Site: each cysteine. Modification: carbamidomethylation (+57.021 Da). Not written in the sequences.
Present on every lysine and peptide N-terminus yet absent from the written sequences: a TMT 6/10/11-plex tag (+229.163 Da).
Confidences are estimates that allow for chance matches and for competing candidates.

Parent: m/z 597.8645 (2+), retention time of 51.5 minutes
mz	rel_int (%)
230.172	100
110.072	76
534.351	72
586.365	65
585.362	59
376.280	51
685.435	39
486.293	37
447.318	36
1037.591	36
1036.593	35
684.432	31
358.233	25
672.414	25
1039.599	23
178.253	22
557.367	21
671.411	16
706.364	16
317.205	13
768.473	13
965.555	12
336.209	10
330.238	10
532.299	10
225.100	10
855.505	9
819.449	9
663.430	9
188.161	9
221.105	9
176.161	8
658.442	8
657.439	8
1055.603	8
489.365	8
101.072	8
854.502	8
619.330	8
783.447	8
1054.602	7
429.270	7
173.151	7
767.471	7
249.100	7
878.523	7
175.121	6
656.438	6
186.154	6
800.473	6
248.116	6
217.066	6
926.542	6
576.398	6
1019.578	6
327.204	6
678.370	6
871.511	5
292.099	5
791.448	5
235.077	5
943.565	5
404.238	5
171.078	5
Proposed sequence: SSQSSIK
Posterior probability: 0.90
Modifications: only the fixed ones; Elemental formula: C45[13C]8H93N11[15N]2O17; Theoretical neutral mass: 1193.7021 Da; Error: +10.3 ppm; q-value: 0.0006; Source protein: Phage shock protein A, PspA (Dhaf_3075, B8G037); Residues: 192-198; Precursor neutral mass: 1193.714 Da; Residues the ladder does not order: none
Fragment annotation: imm. Q (101.072) | cleaved tag (230.172) | b1 (317.205) | y1 (376.280) | b2 (404.238) | y2 (489.365) | b3 (532.299) | y3 (576.398) | b4 (619.330) | y4 (663.430) | a5 (678.370) | b5 (706.364) | a6 (791.448) | b6 (819.449) | y6 (878.523)

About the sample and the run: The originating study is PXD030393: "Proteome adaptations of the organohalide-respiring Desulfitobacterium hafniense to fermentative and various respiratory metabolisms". The sample was sourced from Desulfitobacterium hafniense DCB-2. Recorded for this sample: strain: DCB-2; material: cells; extract: OFF-Gel peptide fraction; fraction: 12. Digestion enzyme: trypsin. How were the spectra acquired? On Orbitrap Fusion Lumos, using HCD.